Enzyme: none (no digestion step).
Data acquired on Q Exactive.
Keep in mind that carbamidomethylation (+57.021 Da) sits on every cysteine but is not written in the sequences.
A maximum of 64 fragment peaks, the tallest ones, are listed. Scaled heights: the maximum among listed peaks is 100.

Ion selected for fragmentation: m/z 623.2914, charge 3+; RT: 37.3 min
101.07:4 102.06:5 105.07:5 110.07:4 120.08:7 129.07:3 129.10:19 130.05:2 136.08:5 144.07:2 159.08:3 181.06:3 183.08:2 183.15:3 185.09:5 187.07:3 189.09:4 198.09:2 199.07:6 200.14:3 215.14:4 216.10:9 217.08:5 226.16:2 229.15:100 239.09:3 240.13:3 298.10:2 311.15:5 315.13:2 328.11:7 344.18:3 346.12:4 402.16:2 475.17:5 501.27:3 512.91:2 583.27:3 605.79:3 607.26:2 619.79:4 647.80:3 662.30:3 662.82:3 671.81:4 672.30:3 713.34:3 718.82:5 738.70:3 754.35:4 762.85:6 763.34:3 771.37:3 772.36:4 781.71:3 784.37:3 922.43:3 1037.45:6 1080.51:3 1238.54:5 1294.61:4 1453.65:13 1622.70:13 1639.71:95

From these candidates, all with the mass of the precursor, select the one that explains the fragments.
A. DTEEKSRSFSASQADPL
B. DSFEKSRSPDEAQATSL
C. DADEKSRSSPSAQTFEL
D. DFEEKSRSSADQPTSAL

Candidate A: DTEEKSRSFSASQADPL.

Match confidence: almost certain
Marked peaks:
- 101.07: imm Q
- 102.06: imm E
- 120.08: imm F
- 159.08: internal-SA
- 187.07: internal-AD
- 189.09: a2
- 198.09: internal-SQ-H2O
- 199.07: b2-H2O
- 216.10: internal-SQ
- 217.08: b2
- 229.15: y2
- 315.13: internal-QAD
- 328.11: b3-H2O
- 344.18: y3
- 346.12: b3
- 402.16: internal-SQAD
- 475.17: b4
- 619.79: b11 2+
- 718.82: b13-NH3 2+
- 762.85: b14 2+
- 1453.65: b13
- 1622.70: b15-NH3
- 1639.71: b15